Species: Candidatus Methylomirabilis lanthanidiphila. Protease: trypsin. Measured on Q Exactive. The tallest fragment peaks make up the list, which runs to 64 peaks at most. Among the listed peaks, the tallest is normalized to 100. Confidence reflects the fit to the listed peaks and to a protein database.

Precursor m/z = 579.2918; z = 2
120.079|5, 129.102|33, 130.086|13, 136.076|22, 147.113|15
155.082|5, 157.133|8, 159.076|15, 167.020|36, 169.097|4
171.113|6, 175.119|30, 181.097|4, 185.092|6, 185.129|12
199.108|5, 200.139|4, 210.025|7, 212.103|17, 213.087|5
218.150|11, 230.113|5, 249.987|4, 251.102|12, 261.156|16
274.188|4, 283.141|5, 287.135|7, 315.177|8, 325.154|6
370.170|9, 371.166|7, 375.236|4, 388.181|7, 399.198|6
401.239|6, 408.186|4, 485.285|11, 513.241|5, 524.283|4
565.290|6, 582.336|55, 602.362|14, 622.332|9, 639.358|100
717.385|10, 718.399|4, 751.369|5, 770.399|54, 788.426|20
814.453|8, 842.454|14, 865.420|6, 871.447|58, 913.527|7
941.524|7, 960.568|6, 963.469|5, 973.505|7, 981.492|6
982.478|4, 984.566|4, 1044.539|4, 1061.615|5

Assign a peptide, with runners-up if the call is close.
SAQTMGPPNVR (prob. 99%)

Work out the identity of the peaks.
155.08 internal GP
159.08 b2
175.12 y1
212.10 internal PN
230.11 internal QT
274.19 y2
287.14 b3
370.17 b4-H2O
388.18 b4
485.29 y4
582.34 y5
622.33 y6-NH3
639.36 y6
770.40 y7
871.45 y8
981.49 y9-H2O
982.48 y9-NH3

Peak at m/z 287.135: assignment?
The peak at m/z 287.135 belongs to b3, i.e. the first 3 residues (SAQ), charge 1+.

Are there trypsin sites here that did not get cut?
None present.

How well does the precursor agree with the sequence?
From the calculated m/z, 579.2902, an error of +2.7 ppm follows.